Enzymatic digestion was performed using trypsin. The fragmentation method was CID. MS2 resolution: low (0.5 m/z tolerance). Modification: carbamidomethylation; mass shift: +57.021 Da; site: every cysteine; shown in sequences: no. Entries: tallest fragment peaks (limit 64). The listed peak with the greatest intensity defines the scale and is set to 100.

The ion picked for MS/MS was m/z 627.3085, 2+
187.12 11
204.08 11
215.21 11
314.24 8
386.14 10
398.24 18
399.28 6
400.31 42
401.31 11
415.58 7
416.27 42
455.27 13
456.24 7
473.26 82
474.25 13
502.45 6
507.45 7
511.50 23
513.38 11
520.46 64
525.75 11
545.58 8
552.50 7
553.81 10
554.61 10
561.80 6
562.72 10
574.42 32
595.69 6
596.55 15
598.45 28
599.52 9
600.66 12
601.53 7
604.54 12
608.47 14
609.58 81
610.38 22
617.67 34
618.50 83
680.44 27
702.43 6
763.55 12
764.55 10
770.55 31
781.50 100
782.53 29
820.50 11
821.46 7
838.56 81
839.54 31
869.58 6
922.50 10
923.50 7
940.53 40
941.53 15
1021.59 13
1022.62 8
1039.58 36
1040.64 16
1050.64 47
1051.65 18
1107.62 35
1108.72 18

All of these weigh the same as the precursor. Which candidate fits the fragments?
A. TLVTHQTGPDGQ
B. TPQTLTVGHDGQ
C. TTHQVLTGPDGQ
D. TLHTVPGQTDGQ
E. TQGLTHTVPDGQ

A

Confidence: almost certain
Fragment ions:
m/z 187.12: y2-NH3 or a2
m/z 204.08: y2
m/z 215.21: b2
m/z 314.24: b3
m/z 398.24: y4-H2O
m/z 416.27: y4
m/z 455.27: y5-H2O
m/z 473.26: y5
m/z 474.25: y5 isotope
m/z 511.50: y10-H2O++
m/z 520.46: y10++
m/z 552.50: b5
m/z 554.61: b11++
m/z 574.42: y6
m/z 618.50: parent-H2O++
m/z 680.44: b6
m/z 702.43: y7
m/z 763.55: b7-H2O
m/z 781.50: b7
m/z 782.53: b7 isotope
m/z 820.50: b8-H2O
m/z 838.56: b8
m/z 922.50: y9-H2O
m/z 940.53: y9
m/z 941.53: y9 isotope
m/z 1021.59: y10-H2O
m/z 1022.62: y10-H2O isotope
m/z 1039.58: y10
m/z 1040.64: y10 isotope
m/z 1050.64: b10
m/z 1051.65: b10 isotope
m/z 1107.62: b11
m/z 1108.72: b11 isotope